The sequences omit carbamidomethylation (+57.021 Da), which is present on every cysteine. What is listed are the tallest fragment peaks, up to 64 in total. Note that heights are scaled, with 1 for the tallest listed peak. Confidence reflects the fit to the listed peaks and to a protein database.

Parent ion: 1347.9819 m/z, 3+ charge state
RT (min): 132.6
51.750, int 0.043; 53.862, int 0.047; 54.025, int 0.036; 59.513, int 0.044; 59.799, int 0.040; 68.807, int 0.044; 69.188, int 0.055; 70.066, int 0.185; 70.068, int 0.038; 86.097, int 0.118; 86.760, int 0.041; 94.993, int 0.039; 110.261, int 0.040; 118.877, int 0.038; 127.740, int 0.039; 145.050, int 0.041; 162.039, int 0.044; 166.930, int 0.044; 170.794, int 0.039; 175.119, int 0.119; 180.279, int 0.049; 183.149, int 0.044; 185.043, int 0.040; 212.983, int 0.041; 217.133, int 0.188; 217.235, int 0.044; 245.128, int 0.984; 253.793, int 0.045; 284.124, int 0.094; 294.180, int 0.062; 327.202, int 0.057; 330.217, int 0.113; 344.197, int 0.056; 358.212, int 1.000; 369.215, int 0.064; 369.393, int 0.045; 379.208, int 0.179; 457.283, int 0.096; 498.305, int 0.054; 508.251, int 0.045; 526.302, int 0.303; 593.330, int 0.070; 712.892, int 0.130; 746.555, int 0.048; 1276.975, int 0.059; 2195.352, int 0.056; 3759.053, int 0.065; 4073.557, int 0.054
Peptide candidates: {"DAPITIVGSHQDSTNIVPFLPAPGADDDGSGTTSSLEGFR": 0.60}
Peaks accounted for: 70.07 (immonium P), 86.10 (immonium L/I), 175.12 (y1), 284.12 (b3), 379.21 (y3), 508.25 (y4), 593.33 (b6-H2O)

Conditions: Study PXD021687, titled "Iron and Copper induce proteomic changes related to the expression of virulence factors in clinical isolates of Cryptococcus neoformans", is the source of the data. The sample was sourced from Cryptococcus neoformans VNI. Recorded for this sample: strain: clinical isolate 2807 (VNI); material: cytoplasmic protein extract of yeast cells; medium: minimal medium. The digestion used trypsin. The mass spectrometer used for acquisition was Q Exactive HF.